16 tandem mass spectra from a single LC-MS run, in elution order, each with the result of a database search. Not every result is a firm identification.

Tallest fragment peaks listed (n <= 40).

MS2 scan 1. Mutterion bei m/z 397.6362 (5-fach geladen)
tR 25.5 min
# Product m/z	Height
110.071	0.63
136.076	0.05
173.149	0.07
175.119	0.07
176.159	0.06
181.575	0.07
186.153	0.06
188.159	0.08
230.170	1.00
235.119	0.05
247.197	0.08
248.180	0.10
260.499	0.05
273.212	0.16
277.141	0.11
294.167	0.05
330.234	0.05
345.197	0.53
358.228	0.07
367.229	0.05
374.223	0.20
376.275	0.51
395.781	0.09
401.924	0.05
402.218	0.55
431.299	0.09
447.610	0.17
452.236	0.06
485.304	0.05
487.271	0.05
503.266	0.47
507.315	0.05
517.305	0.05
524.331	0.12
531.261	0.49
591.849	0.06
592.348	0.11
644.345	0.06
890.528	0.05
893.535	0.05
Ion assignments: y1 = 376.28; y3^2 = 395.78; y4^2 = 431.30; y6^2 = 524.33; y7^3 = 401.92; y8^3 = 447.61; y9^3 = 485.30; b1 = 345.20; b2 = 402.22; b3 = 531.26; b4 = 644.35; a2 = 374.22; a3 = 503.27; internal HR = 294.17; imm(H) = 110.07; whole tag = 230.17
ID: (+229.16)-DGEIHRGEAGK(+229.16)K(+229.16) (98%)
Molecular formula: C77[13C]12H149N22[15N]3O25
Explained intensity: 75%

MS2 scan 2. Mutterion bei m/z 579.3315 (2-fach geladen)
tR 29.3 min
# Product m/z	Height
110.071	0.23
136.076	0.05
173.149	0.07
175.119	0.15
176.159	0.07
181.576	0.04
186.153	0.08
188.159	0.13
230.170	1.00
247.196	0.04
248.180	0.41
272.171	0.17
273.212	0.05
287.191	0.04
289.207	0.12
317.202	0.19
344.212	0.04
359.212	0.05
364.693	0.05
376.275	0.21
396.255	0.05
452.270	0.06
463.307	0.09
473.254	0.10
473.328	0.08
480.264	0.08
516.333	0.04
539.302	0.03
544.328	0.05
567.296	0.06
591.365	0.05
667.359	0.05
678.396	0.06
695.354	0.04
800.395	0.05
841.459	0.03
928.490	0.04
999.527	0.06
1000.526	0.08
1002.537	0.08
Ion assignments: none made
ID: unknown

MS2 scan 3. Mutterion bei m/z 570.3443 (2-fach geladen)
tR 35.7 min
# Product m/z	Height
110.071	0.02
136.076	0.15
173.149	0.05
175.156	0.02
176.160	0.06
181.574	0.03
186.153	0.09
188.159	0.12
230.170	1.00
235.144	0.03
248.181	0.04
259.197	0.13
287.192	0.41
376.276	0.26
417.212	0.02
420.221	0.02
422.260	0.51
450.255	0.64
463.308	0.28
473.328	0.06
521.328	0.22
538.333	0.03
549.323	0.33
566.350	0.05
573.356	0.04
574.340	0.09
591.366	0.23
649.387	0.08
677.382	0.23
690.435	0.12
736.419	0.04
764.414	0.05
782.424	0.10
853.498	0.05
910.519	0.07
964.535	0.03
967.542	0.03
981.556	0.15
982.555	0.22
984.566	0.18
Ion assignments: none made
ID: no confident match

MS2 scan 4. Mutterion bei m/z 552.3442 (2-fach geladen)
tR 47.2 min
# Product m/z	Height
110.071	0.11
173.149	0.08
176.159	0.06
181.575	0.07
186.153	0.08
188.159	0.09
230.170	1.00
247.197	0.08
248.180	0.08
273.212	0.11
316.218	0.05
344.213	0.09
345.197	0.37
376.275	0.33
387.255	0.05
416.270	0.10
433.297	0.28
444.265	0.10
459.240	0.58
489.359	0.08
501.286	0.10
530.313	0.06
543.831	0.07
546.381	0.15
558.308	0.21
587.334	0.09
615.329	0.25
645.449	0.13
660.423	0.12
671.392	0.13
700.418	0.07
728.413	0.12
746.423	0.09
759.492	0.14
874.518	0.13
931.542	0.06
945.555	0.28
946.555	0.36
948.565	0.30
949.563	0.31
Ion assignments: none made
ID: unidentified

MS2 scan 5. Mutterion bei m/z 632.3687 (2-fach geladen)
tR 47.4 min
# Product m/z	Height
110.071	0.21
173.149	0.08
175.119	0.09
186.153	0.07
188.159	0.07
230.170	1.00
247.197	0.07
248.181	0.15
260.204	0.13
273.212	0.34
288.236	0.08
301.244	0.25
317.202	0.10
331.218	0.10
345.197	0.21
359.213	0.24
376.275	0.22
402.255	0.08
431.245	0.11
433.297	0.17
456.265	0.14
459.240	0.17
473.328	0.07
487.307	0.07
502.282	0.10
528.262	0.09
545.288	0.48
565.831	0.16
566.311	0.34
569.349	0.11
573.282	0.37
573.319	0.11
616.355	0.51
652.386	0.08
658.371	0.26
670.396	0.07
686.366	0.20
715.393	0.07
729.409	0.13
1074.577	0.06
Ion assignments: none made
ID: no peptide assigned

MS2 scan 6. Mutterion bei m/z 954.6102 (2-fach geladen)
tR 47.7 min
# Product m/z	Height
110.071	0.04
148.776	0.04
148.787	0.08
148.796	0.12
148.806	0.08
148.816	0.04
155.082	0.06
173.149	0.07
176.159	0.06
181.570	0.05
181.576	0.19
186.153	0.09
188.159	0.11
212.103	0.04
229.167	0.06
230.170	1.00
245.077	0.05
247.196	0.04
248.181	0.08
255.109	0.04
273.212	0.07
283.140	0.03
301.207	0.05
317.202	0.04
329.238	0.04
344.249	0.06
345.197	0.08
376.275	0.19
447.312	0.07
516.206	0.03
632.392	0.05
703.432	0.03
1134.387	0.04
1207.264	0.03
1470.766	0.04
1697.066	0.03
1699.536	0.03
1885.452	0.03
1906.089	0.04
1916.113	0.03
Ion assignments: none made
ID: unassigned

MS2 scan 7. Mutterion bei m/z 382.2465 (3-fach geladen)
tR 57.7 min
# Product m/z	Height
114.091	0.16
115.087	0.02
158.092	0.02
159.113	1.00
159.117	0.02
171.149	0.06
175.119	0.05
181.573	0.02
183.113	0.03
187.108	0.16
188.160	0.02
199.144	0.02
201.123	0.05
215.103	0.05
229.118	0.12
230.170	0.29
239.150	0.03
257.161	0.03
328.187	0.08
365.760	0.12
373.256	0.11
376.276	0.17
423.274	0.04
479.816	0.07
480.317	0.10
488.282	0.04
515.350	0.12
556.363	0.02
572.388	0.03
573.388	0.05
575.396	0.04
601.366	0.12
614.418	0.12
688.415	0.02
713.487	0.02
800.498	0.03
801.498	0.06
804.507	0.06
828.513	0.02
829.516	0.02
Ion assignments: none made
ID: no confident match

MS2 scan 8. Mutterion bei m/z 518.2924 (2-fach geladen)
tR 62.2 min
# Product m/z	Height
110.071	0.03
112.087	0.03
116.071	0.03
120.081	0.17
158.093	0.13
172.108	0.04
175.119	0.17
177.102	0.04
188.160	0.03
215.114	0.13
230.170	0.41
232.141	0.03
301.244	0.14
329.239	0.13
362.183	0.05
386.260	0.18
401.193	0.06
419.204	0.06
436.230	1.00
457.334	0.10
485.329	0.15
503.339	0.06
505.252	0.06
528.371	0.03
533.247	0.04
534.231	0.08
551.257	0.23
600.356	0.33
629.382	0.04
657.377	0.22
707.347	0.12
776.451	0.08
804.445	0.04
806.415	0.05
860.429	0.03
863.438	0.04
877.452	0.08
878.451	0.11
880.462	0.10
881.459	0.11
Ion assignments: none made
ID: no peptide assigned

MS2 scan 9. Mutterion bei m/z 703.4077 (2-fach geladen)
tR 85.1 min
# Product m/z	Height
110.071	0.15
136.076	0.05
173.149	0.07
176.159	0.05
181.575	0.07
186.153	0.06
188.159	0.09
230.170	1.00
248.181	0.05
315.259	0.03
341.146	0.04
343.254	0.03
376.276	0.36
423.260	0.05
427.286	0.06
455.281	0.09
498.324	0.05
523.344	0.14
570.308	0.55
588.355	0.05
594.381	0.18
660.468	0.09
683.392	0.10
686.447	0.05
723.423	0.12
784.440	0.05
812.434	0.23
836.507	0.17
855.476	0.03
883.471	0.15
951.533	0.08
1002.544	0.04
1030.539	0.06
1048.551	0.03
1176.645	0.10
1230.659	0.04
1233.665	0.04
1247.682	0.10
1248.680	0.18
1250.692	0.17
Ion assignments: y1 = 376.28; y2 = 523.34; y3 = 594.38; y4 = 723.42; y5 = 836.51; y6 = 951.53; b2 = 455.28; b3 = 570.31; b4 = 683.39; b5 = 812.43; b6 = 883.47; b7 = 1030.54; a2 = 427.29; a5 = 784.44; a6 = 855.48; a7 = 1002.54; whole tag = 230.17
ID: (+229.16)-PQDIEAFK(+229.16) (90%)
Molecular formula: C59[13C]8H106N12[15N]2O18
Explained intensity: 67%

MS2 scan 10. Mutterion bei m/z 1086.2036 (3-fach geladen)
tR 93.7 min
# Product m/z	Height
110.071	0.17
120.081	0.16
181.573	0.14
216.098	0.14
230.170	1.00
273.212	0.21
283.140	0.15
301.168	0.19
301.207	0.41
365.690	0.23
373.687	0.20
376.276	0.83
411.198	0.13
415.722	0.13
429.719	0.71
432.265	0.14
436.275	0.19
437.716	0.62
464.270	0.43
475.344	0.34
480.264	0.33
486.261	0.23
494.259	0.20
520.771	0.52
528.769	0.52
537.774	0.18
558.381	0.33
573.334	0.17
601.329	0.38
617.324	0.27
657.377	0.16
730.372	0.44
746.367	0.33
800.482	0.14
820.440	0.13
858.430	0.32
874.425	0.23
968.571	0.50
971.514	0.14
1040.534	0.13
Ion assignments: none made
ID: unassigned

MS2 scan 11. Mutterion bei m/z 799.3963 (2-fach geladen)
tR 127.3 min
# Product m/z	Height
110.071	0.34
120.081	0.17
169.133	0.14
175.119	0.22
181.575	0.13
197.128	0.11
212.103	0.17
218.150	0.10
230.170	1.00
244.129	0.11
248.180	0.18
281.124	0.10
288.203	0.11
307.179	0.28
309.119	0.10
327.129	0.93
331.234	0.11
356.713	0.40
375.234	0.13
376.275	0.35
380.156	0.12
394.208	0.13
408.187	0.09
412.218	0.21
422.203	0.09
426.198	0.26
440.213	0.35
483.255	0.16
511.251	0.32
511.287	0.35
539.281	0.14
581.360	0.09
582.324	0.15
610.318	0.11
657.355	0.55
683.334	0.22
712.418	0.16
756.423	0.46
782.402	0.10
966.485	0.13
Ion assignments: none made
ID: no peptide assigned

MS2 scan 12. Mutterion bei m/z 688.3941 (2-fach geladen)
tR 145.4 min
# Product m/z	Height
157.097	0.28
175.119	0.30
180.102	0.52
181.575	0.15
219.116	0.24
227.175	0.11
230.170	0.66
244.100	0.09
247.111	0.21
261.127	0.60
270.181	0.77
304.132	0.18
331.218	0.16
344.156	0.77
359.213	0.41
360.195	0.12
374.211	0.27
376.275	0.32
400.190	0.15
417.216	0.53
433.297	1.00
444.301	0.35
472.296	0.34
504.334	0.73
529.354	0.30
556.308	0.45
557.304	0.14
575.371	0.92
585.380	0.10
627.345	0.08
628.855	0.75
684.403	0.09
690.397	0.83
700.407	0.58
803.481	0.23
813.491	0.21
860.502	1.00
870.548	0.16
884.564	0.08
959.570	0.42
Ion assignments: none made
ID: no peptide assigned

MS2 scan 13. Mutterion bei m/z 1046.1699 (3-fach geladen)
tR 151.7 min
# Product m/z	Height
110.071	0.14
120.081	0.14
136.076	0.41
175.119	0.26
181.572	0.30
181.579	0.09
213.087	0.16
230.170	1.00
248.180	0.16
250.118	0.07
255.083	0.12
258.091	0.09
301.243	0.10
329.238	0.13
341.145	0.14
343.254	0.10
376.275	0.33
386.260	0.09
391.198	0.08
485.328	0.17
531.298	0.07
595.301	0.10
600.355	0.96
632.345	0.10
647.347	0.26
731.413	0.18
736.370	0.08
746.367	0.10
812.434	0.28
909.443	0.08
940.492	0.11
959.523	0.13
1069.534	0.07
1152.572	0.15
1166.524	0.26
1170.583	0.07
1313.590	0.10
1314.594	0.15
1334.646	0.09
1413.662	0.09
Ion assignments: none made
ID: no peptide assigned
A peptide near this m/z would explain some peaks: (+229.16)-VGVDPDQETYINYVFPC(+57.02)FDSAQSVR (3+, m/z 1045.83): y1 = 175.12; b2 = 386.26; b3 = 485.33; b4 = 600.36; y6 = 647.35; b6 = 812.43; y8 = 909.44; b7 = 940.49; b8 = 1069.53; y10 = 1166.52; b9 = 1170.58; y11 = 1313.59

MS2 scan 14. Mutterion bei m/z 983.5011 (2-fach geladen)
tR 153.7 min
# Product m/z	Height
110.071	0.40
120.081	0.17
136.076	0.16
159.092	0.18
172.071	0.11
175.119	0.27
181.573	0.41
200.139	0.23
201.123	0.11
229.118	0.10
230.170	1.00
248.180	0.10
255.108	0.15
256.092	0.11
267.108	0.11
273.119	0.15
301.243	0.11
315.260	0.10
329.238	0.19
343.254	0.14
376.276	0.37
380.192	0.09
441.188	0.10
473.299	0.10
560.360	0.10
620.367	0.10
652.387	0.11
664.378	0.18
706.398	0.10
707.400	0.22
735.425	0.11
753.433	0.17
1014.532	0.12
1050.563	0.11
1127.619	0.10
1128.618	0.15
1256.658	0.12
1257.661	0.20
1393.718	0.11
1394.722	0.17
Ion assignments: none made
ID: unidentified

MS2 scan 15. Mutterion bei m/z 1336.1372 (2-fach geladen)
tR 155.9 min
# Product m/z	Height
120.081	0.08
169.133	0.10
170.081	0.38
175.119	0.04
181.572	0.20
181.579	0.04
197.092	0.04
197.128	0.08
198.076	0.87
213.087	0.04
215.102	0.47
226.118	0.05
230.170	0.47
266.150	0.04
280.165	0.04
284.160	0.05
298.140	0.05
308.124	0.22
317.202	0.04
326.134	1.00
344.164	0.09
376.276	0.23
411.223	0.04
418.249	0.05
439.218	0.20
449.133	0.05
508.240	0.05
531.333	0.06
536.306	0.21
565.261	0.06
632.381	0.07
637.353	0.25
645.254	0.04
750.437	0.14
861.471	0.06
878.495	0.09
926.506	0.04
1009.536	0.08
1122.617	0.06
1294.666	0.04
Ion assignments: none made
ID: unknown

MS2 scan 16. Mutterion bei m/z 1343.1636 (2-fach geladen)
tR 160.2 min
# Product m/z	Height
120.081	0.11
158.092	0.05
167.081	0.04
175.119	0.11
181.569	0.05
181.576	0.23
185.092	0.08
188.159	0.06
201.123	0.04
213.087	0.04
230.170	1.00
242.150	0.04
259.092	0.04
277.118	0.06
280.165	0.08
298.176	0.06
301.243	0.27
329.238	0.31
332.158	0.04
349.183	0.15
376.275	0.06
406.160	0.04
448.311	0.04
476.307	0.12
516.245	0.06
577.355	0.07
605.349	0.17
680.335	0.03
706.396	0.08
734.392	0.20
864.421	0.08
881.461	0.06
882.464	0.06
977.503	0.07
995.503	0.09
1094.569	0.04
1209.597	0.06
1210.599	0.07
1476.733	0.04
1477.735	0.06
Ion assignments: none made
ID: no confident match

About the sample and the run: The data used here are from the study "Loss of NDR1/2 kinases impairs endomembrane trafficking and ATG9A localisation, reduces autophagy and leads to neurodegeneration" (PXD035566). This sample is of Mus musculus origin. The sample: strain: C57BL/6J background; material: hippocampus; time: postnatal day 20; extract: total proteome (phospho-enrichment flow-through), high-pH reversed-phase fraction; tmt mix: 5 control and 5 Ndr1/2 double knockout hippocampi; fraction: high-pH fraction 4. Cleavage enzyme: trypsin. MS2 spectra: HCD, acquired on Orbitrap Eclipse.